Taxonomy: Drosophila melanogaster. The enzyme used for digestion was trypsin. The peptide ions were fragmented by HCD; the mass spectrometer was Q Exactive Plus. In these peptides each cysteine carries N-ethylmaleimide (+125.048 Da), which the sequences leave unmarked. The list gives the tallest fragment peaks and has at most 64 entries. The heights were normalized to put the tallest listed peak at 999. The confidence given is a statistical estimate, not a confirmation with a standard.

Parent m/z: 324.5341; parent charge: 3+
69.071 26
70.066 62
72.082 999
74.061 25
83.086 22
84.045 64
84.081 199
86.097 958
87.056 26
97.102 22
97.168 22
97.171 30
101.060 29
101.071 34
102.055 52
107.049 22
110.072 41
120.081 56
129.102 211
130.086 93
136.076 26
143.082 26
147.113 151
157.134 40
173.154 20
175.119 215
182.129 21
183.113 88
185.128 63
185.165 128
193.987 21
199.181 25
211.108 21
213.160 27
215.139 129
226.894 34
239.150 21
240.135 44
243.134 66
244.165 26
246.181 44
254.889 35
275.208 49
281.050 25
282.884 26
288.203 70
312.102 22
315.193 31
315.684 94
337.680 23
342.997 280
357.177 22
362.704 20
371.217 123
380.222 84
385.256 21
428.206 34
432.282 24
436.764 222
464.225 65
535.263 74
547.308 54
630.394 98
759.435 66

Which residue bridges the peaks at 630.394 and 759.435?
The distance between the peaks is 129.041, which fits the residue mass of glutamate (E), 129.043.

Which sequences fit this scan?
VLENLQKK
Posterior probability: 0.99

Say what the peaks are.
- 72.082: Imm-V
- 74.061: y1++
- 84.045: Imm-E-H2O
- 84.081: Imm-K-NH3
- 86.097: Imm-L/I
- 87.056: Imm-N
- 101.071: Imm-Q
- 102.055: Imm-E
- 129.102: y1-H2O
- 130.086: y1-NH3
- 147.113: y1
- 185.165: a2
- 213.160: b2
- 215.139: LE-CO internal
- 243.134: LE internal
- 275.208: y2
- 357.177: LEN internal
- 371.217: y6-H2O++
- 380.222: y6++
- 385.256: y3-H2O
- 436.764: y7++
- 630.394: y5
- 759.435: y6

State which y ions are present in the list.
y1, y2, y5, y6 and y7.

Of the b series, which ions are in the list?
b2.